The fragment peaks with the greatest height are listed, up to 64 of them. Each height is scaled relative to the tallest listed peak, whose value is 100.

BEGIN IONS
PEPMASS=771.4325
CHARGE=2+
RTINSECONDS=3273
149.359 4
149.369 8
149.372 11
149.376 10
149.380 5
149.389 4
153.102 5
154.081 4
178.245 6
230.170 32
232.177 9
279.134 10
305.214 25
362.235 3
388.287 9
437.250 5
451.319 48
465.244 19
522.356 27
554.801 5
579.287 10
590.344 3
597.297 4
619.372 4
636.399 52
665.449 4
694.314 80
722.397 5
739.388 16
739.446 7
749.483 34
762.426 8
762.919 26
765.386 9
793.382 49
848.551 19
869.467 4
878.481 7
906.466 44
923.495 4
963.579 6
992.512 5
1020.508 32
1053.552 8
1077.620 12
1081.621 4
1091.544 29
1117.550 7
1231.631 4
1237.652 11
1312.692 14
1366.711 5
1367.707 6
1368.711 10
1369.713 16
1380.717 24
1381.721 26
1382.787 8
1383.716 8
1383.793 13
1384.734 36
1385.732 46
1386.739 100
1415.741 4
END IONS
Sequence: (+304.21)-C(+57.02)NDVINAK(+304.21)
Chance of being right: 99%
Not ruled out: none
Modified residues: a TMTpro tag on the N-terminus, carbamidomethylation on C1 and a TMTpro tag on K8; Calculated monoisotopic mass: 1540.8529 Da; Bond coverage: 7 of 7; Protein: WD repeat and HMG-box DNA-binding protein 1 (WDHD1, O75717); Taxon: Homo sapiens; Residues the ladder does not order: none
Peak identities:
mz,ion
305.214,cleaved tag
437.250,a1
451.319,y1
465.244,b1
522.356,y2
579.287,b2
619.372,y3-NH3
636.399,y3
694.314,b3
749.483,y4
762.426,p-H2O++
762.919,p-NH3++
765.386,a4
793.382,b4
848.551,y5
906.466,b5
963.579,y6
992.512,a6
1020.508,b6
1077.620,y7
1091.544,b7

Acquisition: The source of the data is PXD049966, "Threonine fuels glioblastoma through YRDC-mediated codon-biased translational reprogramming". The sample was sourced from Homo sapiens. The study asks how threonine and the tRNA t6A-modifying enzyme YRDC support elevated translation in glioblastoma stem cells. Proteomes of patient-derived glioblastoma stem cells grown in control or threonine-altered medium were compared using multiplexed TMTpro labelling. Sample details: strain: GSC456; material: glioblastoma stem cells; health: glioblastoma; fraction: 04. The sample was digested using trypsin. Data were collected with HCD fragmentation on Orbitrap Fusion Lumos.